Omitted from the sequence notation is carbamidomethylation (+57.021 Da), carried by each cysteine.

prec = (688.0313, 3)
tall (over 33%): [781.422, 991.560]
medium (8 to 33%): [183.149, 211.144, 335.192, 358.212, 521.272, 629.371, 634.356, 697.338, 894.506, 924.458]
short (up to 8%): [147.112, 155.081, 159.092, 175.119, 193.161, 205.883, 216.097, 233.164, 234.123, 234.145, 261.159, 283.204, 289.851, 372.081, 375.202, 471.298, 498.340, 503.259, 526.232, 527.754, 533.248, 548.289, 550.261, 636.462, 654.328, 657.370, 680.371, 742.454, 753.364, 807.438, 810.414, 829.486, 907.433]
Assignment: (carb)-KYSQFINFPIFLWTSK
ID confidence: 90%
Modified residues: carbamylation on the N-terminus; Molecular formula: C102H144N22O24; Mass error: -0.2 ppm; Bonds covered: 11 of 15; Protein's organism: Nematostella vectensis; Precursor neutral mass: 2061.072 Da
Marked peaks: 147.112 y1; 234.145 y2; 335.192 y3; 521.272 y4; 634.356 y5; 781.422 y6; 894.506 y7; 991.560 y8; 550.261 b4; 810.414 b6; 924.458 b7; 159.092 y3-H2O(2+); 503.259 y4-H2O; 907.433 b7-NH3; 527.754 b8-NH3(2+); 183.149 internal-PI-CO; 211.144 internal-PI; 216.097 internal-SQ; 233.164 internal-FI-CO; 261.159 internal-FI; 358.212 internal-FPI; 375.202 internal-FIN; 471.298 internal-PIFL; 526.232 internal-YSQF; 548.289 internal-FLWT; 657.370 internal-PIFLW

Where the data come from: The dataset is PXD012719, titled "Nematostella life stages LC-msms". Source organism: Nematostella vectensis. Proteins were digested with trypsin. The instrument used was Q Exactive. These are deconvoluted peaks, so an ion of higher charge, the precursor included, can appear at its 1+ m/z.